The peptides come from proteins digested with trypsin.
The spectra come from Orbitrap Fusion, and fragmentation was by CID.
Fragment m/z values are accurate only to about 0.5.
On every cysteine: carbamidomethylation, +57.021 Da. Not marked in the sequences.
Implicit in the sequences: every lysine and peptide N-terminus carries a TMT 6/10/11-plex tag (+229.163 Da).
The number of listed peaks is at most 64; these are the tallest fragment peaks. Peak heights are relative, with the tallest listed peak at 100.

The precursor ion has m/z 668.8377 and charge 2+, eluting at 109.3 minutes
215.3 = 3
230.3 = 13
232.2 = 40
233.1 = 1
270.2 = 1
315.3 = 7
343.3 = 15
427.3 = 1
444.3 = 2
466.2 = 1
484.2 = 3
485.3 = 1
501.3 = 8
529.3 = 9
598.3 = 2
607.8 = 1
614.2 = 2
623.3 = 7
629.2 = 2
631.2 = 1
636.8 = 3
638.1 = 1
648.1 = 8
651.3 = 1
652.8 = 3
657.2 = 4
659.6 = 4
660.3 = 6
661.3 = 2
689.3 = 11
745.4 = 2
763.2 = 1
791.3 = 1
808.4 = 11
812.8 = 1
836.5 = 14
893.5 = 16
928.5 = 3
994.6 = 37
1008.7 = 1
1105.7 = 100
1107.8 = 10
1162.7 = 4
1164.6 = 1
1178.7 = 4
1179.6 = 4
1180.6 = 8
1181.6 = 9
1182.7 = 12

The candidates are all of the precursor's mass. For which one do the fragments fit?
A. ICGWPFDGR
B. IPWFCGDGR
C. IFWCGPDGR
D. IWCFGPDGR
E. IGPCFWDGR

D = IWCFGPDGR. Count the b and y ions that match: 5 for A, 5 for B, 10 for C, 13 for D and 6 for E.

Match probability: 0.99
Assignments:
y2-NH3	215.3
y2	232.2
a1	315.3
b1	343.3
y5-NH3	484.2
y5-NH3 M+1	485.3
b2	529.3
y6	648.1
b3	689.3
y7	808.4
b4	836.5
b5	893.5
y8	994.6
b7	1105.7
b8	1162.7